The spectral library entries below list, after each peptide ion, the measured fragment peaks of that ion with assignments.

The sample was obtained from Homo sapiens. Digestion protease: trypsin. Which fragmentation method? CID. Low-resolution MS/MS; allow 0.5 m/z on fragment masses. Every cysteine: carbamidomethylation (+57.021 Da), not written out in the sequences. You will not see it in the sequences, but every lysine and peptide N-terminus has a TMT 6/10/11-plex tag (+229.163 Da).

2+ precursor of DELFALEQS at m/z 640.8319
(631.97 100) (parent-H2O^2)
(524.39 54)
(918.44 52) (b6)
(1047.58 28) (b7)
(459.88 25)
(805.38 23) (b5)
(919.51 19) (b6 13C)
(734.29 14) (b4)
(623.34 12)
(588.58 12)
(363.14 10) (y3)
(240.19 9)
(1048.67 8) (b7 13C)
(234.13 7) (y2)
(547.20 7) (y5)
(258.06 7)
(587.25 6) (b3)
(476.27 6) (y4)
(806.42 5) (b5 13C)
(371.21 5)
(376.29 5)
(327.19 5)
(345.19 5) (b1)
(346.11 4)
(735.28 4) (b4 13C)
(694.34 4) (y6)
(216.18 4)
(403.35 3)
(617.98 3)
(442.24 3)
(243.22 3)
(576.15 3)
(620.36 3)
(616.43 3)
(490.32 2)
(619.25 2)
(773.00 2)
(328.13 2)
(602.15 2)
(310.14 2)
(716.57 2)
(614.66 2)
(555.98 2)
(217.13 2)
(364.07 2) (y3 13C)
(529.03 2)
(610.58 2)
(629.28 2)
(459.16 2) (y4-NH3)
(607.63 2)
(739.62 2)
(596.51 2)
(584.08 2)
(528.14 2)
(314.17 2)
(199.11 2)
(568.01 2)
(630.10 2)
(797.44 2)
(579.41 2)
(841.94 2)
(548.21 2) (y5 13C)
(810.42 2)
(525.71 2)
Assignment confidence: 99%

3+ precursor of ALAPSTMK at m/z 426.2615
(414.47 100) (b2)
(376.72 23) (b6-H2O^2)
(387.97 5)
(485.34 5) (b3)
(442.47 5) (b7-H2O^2)
(507.22 5) (y2)
(420.25 5) (parent-H2O^3)
(451.45 3) (b7^2)
(304.88 2) (y3^2)
(415.47 2) (b2 13C)
(396.83 2) (y5^2)
(413.70 2)
(385.95 2)
(770.43 2)
(254.36 2)
(367.91 2)
(752.35 1)
(508.23 1) (y2 13C)
(408.53 1)
(433.33 1)
(363.00 1)
(669.40 1)
(590.92 1)
Assignment confidence: 98%